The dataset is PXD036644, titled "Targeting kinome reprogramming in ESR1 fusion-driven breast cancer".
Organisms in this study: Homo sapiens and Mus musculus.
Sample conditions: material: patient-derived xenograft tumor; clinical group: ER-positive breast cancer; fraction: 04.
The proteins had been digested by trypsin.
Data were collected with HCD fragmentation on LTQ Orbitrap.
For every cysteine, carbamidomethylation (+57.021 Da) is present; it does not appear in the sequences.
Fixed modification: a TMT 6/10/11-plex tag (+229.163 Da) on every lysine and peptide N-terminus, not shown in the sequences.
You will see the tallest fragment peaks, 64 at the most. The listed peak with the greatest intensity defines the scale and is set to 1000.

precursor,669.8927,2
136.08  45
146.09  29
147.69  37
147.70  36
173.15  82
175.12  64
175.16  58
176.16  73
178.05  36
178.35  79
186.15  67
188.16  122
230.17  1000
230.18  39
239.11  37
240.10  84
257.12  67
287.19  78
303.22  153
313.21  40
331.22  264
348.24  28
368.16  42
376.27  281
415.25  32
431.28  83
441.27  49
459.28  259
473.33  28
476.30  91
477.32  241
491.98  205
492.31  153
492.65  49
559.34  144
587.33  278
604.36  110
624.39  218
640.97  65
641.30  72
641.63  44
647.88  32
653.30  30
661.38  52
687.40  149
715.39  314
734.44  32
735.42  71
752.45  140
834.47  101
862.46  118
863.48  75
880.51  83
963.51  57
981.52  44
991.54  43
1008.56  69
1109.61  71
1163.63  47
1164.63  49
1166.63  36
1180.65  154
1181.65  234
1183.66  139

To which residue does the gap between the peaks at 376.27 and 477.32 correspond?
Gap 101.05: threonine (T), residue mass 101.05.

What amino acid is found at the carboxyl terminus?
K = lysine.

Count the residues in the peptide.
7 residues in total.

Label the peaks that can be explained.
376.27 [y1+ +K], 477.32 [y2+ +T], 624.39 [y3+ +F], 752.45 [y4+ +Q], 880.51 [y5+ +Q], 1008.56 [y6+ +Q], 331.22 [b1+ +T], 459.28 [b2+ +Q], 587.33 [b3+ +Q], 715.39 [b4+ +Q], 862.46 [b5+ +F], 963.51 [b6+ +T], 734.44 [y4-H2O+], 735.42 [y4-NH3+], 863.48 [y5-NH3+], 991.54 [y6-NH3+], 441.27 [b2-H2O+], 303.22 [a1+], 431.28 [a2+], 559.34 [a3+], 687.40 [a4+], 834.47 [a5+], 661.38 [parent-NH3++], 257.12 [int QQ], 230.17 [whole tag]

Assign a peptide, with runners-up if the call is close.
{"TQQQFTK": "99%"}

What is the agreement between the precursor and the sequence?
The mass error is 0.0 ppm, as the calculated m/z is 669.8927.

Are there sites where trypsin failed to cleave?
None were missed.

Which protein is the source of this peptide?
Ankyrin repeat and KH domain-containing protein 1 (ANKHD1, Q8IWZ3, Homo sapiens), residues 849 to 855 (not unique: other genes encoding it, 2).

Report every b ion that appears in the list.
b1, b2, b3, b4, b5 and b6.